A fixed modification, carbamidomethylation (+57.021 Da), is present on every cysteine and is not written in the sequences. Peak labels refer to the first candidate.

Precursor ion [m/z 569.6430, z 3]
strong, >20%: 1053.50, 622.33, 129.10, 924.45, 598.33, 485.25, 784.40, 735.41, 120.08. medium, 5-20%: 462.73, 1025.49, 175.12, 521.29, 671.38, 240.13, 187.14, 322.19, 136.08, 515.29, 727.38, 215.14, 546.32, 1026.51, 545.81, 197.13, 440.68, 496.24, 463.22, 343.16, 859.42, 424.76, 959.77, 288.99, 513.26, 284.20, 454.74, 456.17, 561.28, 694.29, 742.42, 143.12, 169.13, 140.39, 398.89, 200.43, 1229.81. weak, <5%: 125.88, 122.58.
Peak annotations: 175.12: y1 +R, 521.29: y4 +SMK, 622.33: y5 +T, 735.41: y6 +L, 424.76: y7(2+) +I, 545.81: y9(2+) +LE, 859.42: b7, 240.13: b2-H2O, 546.32: y9(2+) M+1
Peptide: EKEMVLEILTSMKR (0.90)
PTMs: none
Calculated mass: 1705.9107 Da
Bond coverage: 6 of 13
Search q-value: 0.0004
Order not fixed by the main ion series: E1-V5, L6-E7, S11-K13

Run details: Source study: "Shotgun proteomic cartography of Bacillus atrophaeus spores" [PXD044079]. Sample source (organism): Bacillus atrophaeus ATCC 9372. Sample conditions: strain: ATCC 9372; material: spores; extract: SDS-PAGE single band, trypsin digest. The proteins had been digested by trypsin. Analysis was carried out on Q Exactive HF.